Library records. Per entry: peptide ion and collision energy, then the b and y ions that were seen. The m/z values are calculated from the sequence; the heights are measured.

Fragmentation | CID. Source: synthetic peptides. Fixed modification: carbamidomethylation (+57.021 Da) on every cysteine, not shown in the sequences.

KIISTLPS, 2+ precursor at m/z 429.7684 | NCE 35
203.103(660)[y(2)] 242.186(20)[b(2)] 316.187(90)[y(3)] 355.270(180)[b(3)] 377.247(120)[b(7)^2]
417.234(20)[y(4)] 442.302(20)[b(4)] 504.266(150)[y(5)] 543.350(100)[b(5)] 617.350(30)[y(6)]
656.434(1000)[b(6)]

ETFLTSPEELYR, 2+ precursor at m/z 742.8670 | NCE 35
338.182(60)[y(2)] 378.166(80)[b(3)] 447.222(10)[y(7)^2] 451.266(50)[y(3)] 491.250(90)[b(4)]
497.746(20)[y(8)^2] 554.288(20)[y(9)^2] 580.309(40)[y(4)] 592.298(130)[b(5)] 627.822(150)[y(10)^2]
678.346(10)[y(11)^2] 679.330(100)[b(6)] 709.352(20)[y(5)] 806.404(840)[y(6)] 893.436(1000)[y(7)]
994.484(780)[y(8)] 1034.468(20)[b(9)] 1107.568(140)[y(9)] 1147.552(30)[b(10)] 1254.636(40)[y(10)]
1310.615(20)[b(11)]

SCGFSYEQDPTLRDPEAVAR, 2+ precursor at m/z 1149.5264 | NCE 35
416.262(90)[y(4)] 612.838(370)[y(11)^2] 642.357(1000)[y(6)] 702.255(10)[b(6)] 734.381(50)[y(13)^2]
757.384(30)[y(7)] 831.298(30)[b(7)] 880.434(20)[y(15)^2] 913.485(10)[y(8)] 923.950(20)[y(16)^2]
941.899(20)[b(16)^2] 959.356(20)[b(8)] 977.418(20)[b(17)^2] 1025.995(30)[y(18)^2] 1026.569(40)[y(9)]
1074.383(310)[b(9)] 1106.010(20)[y(19)^2] 1127.617(40)[y(10)] 1224.670(780)[y(11)] 1541.669(20)[b(13)]
1656.696(970)[b(14)] 1882.791(40)[b(16)]

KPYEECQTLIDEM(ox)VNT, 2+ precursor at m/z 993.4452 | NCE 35
480.212(40)[y(4)] 518.261(20)[b(4)] 518.724(30)[b(8)^2] 609.255(40)[y(5)] 647.304(60)[b(5)]
689.321(50)[b(11)^2] 724.282(100)[y(6)] 753.843(40)[b(12)^2] 807.334(90)[b(6)] 827.360(180)[b(13)^2]
837.366(180)[y(7)] 876.895(250)[b(14)^2] 933.916(580)[b(15)^2] 935.393(300)[b(7)] 950.450(90)[y(8)]
1036.440(150)[b(8)] 1051.498(50)[y(9)] 1149.525(390)[b(9)] 1179.556(20)[y(10)] 1262.609(1000)[b(10)]
1339.587(30)[y(11)] 1377.635(200)[b(11)] 1468.629(10)[y(12)] 1506.678(130)[b(12)] 1653.714(80)[b(13)]
1752.782(60)[b(14)] 1760.735(10)[y(14)]

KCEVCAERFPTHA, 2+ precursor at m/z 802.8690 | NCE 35
227.114(20)[y(2)] 289.133(30)[b(2)] 328.162(30)[y(3)] 418.175(30)[b(3)] 425.214(170)[y(4)]
517.244(50)[b(4)] 544.751(10)[y(9)^2] 572.283(160)[y(5)] 590.766(20)[b(9)^2] 594.285(30)[y(10)^2]
639.292(40)[b(10)^2] 658.806(90)[y(11)^2] 677.275(60)[b(5)] 689.816(40)[b(11)^2] 728.384(400)[y(6)]
738.822(1000)[y(12)^2] 748.312(140)[b(6)] 758.345(950)[b(12)^2] 857.426(170)[y(7)] 877.354(160)[b(7)]
928.464(240)[y(8)] 1033.455(220)[b(8)] 1088.494(470)[y(9)] 1180.524(320)[b(9)] 1187.563(230)[y(10)]
1277.577(20)[b(10)] 1316.605(190)[y(11)] 1378.624(130)[b(11)] 1476.636(70)[y(12)]

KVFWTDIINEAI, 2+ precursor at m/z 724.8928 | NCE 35
228.171(20)[b(2)] 332.182(30)[y(3)] 375.239(70)[b(3)] 446.225(80)[y(4)] 502.284(20)[b(8)^2]
559.309(160)[y(5)] 561.318(100)[b(4)] 623.827(560)[b(10)^2] 659.346(1000)[b(11)^2] 662.366(110)[b(5)]
672.393(50)[y(6)] 777.393(50)[b(6)] 787.420(20)[y(7)] 888.467(60)[y(8)] 890.477(210)[b(7)]
1003.561(450)[b(8)] 1074.547(90)[y(9)] 1117.604(90)[b(9)] 1221.615(30)[y(10)] 1246.647(170)[b(10)]
1317.684(50)[b(11)]

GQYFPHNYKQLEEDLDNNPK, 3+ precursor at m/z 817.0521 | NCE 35
244.166(20)[y(2)] 349.151(110)[b(3)] 358.208(20)[y(3)] 472.251(100)[y(4)] 472.720(30)[y(8)^2]
496.219(50)[b(4)] 587.278(90)[y(5)] 593.272(10)[b(5)] 632.299(70)[b(10)^2] 657.812(30)[y(11)^2]
688.841(100)[b(11)^2] 700.362(120)[y(6)] 721.860(60)[y(12)^2] 730.331(50)[b(6)] 753.362(290)[b(12)^2]
803.391(40)[y(13)^2] 844.374(20)[b(7)] 860.413(60)[y(14)^2] 875.397(90)[b(14)^2] 928.942(50)[y(15)^2]
931.939(60)[b(15)^2] 944.432(190)[y(8)] 977.469(1000)[y(16)^2] 989.453(140)[b(16)^2] 1007.437(40)[b(8)]
1046.474(20)[b(17)^2] 1051.003(220)[y(17)^2] 1073.475(160)[y(9)] 1103.495(80)[b(18)^2] 1132.535(290)[y(18)^2]
1135.532(60)[b(9)] 1186.559(90)[y(10)] 1263.591(10)[b(10)] 1314.617(20)[y(11)]

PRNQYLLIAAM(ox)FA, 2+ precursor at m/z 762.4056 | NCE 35
237.123(10)[y(2)] 254.161(10)[b(2)] 368.204(10)[b(3)] 384.159(140)[y(3)] 443.251(10)[b(7)^2]
455.196(90)[y(4)] 496.263(50)[b(4)] 499.793(40)[b(8)^2] 526.233(180)[y(5)] 535.311(90)[b(9)^2]
570.830(160)[b(10)^2] 639.317(240)[y(6)] 644.348(390)[b(11)^2] 659.326(220)[b(5)] 713.879(20)[y(12)^2]
717.882(740)[b(12)^2] 752.401(110)[y(7)] 772.410(190)[b(6)] 865.485(40)[y(8)] 885.494(390)[b(7)]
998.578(1000)[b(8)] 1028.548(20)[y(9)] 1069.615(400)[b(9)] 1140.652(270)[b(10)] 1270.650(10)[y(11)]
1287.688(90)[b(11)]

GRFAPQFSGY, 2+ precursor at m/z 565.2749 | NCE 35
182.081(210)[y(1)] 214.130(20)[b(2)] 239.103(280)[y(2)] 326.135(290)[y(3)] 361.198(30)[b(3)]
402.711(60)[b(7)^2] 432.235(1000)[b(4)] 446.227(410)[b(8)^2] 473.203(360)[y(4)] 474.738(610)[b(9)^2]
529.288(40)[b(5)] 601.262(30)[y(5)] 657.347(540)[b(6)] 698.314(840)[y(6)] 769.352(30)[y(7)]
804.415(660)[b(7)] 891.447(530)[b(8)] 916.420(40)[y(8)] 948.469(350)[b(9)]

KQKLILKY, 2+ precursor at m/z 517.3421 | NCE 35
182.081(30)[y(1)] 257.161(30)[b(2)] 310.176(130)[y(2)] 362.758(20)[b(6)^2] 385.256(30)[b(3)]
423.260(80)[y(3)] 426.805(1000)[b(7)^2] 453.295(30)[y(7)^2] 498.340(40)[b(4)] 536.344(30)[y(4)]
611.424(120)[b(5)] 649.428(50)[y(5)] 724.508(460)[b(6)] 777.523(120)[y(6)] 852.603(40)[b(7)]
905.582(140)[y(7)]

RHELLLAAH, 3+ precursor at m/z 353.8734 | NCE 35
147.587(95)[b(2)^2] 156.077(270)[y(1)] 206.121(108)[y(4)^2] 212.109(176)[b(3)^2] 227.114(162)[y(2)]
262.663(149)[y(5)^2] 268.651(865)[b(4)^2] 294.167(189)[b(2)] 298.151(446)[y(3)] 319.205(41)[y(6)^2]
325.193(662)[b(5)^2] 381.735(230)[b(6)^2] 383.727(14)[y(7)^2] 411.235(1000)[y(4)] 417.253(203)[b(7)^2]
423.210(365)[b(3)] 452.256(27)[y(8)^2] 452.772(95)[b(8)^2] 524.319(541)[y(5)] 536.294(622)[b(4)]
637.403(54)[y(6)] 649.378(230)[b(5)]